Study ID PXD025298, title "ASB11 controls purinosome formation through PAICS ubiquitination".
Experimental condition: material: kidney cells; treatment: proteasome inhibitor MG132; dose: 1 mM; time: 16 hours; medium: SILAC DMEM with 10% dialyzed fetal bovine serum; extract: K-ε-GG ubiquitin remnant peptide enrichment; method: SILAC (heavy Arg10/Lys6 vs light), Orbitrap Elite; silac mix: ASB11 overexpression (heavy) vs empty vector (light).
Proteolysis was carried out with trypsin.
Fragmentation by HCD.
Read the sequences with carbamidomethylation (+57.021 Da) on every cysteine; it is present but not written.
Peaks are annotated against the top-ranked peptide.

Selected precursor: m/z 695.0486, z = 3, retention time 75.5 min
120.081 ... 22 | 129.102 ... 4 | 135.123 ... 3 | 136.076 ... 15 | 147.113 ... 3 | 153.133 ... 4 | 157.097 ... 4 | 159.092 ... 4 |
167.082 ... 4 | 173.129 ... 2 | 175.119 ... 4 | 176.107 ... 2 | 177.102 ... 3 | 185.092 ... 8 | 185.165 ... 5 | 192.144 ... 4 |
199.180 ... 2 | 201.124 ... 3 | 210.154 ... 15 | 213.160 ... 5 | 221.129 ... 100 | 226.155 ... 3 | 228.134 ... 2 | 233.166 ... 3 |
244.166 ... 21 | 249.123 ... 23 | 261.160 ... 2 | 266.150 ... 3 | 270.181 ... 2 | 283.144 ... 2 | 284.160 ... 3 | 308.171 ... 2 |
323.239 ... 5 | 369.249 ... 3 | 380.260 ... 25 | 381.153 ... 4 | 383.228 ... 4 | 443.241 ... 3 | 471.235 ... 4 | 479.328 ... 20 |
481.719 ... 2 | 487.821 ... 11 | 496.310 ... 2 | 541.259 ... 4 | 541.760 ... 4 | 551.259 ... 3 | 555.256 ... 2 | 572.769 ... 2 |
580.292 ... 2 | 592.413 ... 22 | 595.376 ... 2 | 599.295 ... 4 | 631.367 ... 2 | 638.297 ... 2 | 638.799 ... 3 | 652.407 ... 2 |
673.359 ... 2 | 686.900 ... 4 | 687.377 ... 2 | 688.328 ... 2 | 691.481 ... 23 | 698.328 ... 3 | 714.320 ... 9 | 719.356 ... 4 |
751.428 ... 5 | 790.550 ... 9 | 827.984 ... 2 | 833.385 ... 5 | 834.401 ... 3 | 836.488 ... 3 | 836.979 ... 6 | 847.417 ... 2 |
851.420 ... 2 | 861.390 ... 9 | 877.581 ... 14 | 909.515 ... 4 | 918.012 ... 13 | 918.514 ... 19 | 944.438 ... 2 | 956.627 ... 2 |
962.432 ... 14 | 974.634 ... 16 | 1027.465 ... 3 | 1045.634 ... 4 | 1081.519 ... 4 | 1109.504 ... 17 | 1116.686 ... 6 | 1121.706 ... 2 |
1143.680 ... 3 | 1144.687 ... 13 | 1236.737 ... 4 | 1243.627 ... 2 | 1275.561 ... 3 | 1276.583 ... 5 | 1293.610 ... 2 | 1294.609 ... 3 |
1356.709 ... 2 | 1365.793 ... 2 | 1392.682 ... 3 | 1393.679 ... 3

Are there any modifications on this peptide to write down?
Yes, the following: a heavy SILAC label on K19.

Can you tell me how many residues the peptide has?
It has 19 residues.

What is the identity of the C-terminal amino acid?
Lysine, written K.

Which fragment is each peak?
221.129  a_2
380.260  y_4
249.123  b_2
691.481  y_7
592.413  y_6
120.081  immonium F
479.328  y_5
918.514  y_17^2 iso1
1109.504  b_9
974.634  y_10
210.154  y_2
136.076  immonium Y
877.581  y_9
962.432  b_8
918.012  y_17^2
487.821  y_10^2
790.550  y_8
185.092  internal-PS
836.979  y_16^2 iso1
185.165  internal-VL-CO
213.160  internal-VL
323.239  y_3
751.428  y_14^2
153.133  y_1
1081.519  a_9
471.235  internal-YGLH
719.356  b_6
167.082  internal-PS-H2O
157.097  internal-VG
129.102  internal-VG-CO
383.228  internal-PSVV
1236.737  y_12
381.153  internal-HQD
192.144  y_2-H2O
284.160  internal-PSV
836.488  y_16^2
266.150  internal-PSV-H2O
135.123  y_1-H2O
369.249  internal-VLVG
270.181  internal-LVG
496.310  internal-PSVVL
847.417  b_7
308.171  internal-GLH
1121.706  y_11
481.719  b_8^2
595.376  internal-PSVVLV
228.134  internal-GLG
956.627  y_10-H2O
638.297  b_11-H2O^2
555.256  b_9^2

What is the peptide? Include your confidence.
TFYGLHQDFPSVVLVGLGK[Label:13C(6)]
Confidence: 0.99

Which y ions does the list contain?
y1, y2, y3, y4, y5, y6, y7, y8, y9, y10, y11, y12, y14, y16 and y17.

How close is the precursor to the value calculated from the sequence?
The theoretical m/z is 695.0488, which gives an error of -0.3 ppm.